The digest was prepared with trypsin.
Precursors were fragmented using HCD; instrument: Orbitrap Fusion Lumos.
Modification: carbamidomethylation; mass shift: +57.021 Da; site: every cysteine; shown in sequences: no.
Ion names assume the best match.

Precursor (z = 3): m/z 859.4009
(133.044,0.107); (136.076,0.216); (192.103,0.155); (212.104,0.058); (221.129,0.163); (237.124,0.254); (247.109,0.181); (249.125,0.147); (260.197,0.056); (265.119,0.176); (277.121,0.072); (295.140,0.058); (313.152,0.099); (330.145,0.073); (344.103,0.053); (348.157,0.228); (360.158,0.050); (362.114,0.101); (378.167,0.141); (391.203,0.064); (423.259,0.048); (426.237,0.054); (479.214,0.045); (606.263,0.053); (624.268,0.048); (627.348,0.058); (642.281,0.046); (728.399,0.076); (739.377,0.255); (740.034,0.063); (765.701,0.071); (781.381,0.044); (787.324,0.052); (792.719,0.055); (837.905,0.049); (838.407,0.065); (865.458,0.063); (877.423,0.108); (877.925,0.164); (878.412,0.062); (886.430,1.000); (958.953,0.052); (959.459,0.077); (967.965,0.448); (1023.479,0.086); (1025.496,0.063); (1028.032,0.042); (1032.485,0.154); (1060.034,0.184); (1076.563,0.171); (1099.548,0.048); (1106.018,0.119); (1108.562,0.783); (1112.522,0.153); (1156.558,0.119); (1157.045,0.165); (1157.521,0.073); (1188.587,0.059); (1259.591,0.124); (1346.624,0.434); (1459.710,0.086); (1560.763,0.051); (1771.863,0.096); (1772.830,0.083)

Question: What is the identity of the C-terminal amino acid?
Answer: Residue: lysine (K).

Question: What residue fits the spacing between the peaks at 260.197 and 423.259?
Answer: Between the peaks lies a gap of 163.062, matching tyrosine (Y), for which the residue mass is 163.063.

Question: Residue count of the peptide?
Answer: 21 residues long.

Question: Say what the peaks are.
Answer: y2 +LK 260.197, y3 +Y 423.259, y5 +GF 627.348, y6 +T 728.399, y7 +H 865.458, y8 +C 1025.496, y9 +S 1112.522, y10 +F 1259.591, y11 +S 1346.624, y12 +I 1459.710, y13 +T 1560.763, y14^2+ +N 837.905, y15 +P 1771.863, y15^2+ 886.430, y16^2+ +Y 967.965, y17^2+ +E 1032.485, y18^2+ +F 1106.018, b2 +YT 265.119, b5 +TFE 642.281, y15-H2O^2+ 877.423, y15-NH3^2+ 877.925, y16-H2O^2+ 958.953, y16-NH3^2+ 959.459, y17-H2O^2+ 1023.479, b2-H2O 247.109, b3-H2O 348.157, b5-H2O 624.268, b6-H2O 787.324, a2 237.124, int PN 212.104, int TF-CO 221.129, int TF 249.125, int FE 277.121, int PNT-H2O 295.140, int PNT 313.152, int TFE-H2O 360.158, int TFE 378.167, int PNTI 426.237, int TTFE 479.214, imm C(cam) 133.044, imm Y 136.076, y14^2+ isotope 838.407

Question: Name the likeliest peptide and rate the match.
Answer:
- YTTFEYPNTISFSCHTGFYLK - 99%